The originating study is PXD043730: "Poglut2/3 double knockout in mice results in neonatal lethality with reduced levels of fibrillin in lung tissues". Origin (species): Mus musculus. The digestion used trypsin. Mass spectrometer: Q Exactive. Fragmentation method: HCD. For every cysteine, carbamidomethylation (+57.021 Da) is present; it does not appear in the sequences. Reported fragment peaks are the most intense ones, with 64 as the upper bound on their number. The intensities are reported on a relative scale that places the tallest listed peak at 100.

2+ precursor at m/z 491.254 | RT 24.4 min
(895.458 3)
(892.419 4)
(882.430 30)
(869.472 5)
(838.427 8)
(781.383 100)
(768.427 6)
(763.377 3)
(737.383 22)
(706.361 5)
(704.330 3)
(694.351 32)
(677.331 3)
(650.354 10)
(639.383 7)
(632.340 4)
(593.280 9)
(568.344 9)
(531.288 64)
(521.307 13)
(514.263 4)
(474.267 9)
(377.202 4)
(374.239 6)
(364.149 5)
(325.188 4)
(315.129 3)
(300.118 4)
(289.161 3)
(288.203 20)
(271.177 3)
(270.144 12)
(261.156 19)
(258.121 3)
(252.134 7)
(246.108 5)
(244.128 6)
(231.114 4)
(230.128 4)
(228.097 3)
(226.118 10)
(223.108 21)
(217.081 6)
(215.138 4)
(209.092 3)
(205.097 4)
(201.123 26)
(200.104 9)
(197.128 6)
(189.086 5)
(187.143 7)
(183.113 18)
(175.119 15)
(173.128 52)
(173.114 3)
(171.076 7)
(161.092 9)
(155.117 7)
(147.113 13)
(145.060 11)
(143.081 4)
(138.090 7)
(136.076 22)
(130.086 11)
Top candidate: VTSYGGELR
Est. probability: 99%
PTMs: none
Chemical formula: C42H68N12O15
Theoretical neutral mass: 980.4927 Da
Cleavages seen: 7 of 8
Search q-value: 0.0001
Order taken from the database: G6-E7
Ions assigned: 136.08: Y immonium | 161.09: internal TS-CO | 171.08: internal TS-H2O | 173.13: a2 | 175.12: y1 | 183.11: b2-H2O | 189.09: internal TS | 201.12: b2 | 270.14: b3-H2O | 271.18: y2-NH3 | 288.20: y2 | 474.27: y4 | 514.26: y5-NH3 | 531.29: y5 | 677.33: y6-NH3 | 694.35: y6 | 763.38: y7-H2O | 781.38: y7 | 882.43: y8
Likely co-fragmented peptide: SGTSEFLNK, 2+, precursor 491.74. Ions: 145.06: b2 | 147.11: y1 | 246.11: b3 | 261.16: y2 | 374.24: y3 | 521.31: y4 | 650.35: y5 | 737.38: y6 | 838.43: y7